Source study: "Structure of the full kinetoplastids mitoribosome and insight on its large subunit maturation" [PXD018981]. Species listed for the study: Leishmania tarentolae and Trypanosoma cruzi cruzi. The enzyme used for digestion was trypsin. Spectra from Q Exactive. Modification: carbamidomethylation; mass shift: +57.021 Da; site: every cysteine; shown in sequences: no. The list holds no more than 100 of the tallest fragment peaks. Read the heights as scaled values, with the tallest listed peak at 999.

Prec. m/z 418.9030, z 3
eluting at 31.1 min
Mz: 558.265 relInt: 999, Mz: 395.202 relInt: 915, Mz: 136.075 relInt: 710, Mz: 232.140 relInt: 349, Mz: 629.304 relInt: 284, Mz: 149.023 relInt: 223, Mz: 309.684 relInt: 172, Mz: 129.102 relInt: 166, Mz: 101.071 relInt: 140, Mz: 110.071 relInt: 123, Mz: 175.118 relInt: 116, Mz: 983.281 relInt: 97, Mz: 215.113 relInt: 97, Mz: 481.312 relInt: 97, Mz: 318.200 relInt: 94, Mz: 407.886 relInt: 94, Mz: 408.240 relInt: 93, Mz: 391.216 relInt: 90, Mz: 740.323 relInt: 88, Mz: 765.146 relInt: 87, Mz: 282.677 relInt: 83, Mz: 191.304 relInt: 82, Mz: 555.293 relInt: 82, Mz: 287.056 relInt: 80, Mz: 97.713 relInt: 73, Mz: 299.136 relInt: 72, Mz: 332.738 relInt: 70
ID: KKLQQAYYGR
Chance of being right: 0.99
Also possible: none close
Elemental formula: C57H91N17O15
Mass error: -0.7 ppm
Matched intensity: 71%
Bonds covered: 6 of 9
Measured neutral mass: 1253.687 Da
Residues the ladder does not order: L3-Q5
Assignments: 175.118 (y1); 232.140 (y2); 395.202 (y3); 558.265 (y4); 629.304 (y5); 129.102 (b2^2); 215.113 (y2-17); 555.293 (y9-17^2); 481.312 (b4-17); 101.071 (imm(Q)); 136.075 (imm(Y))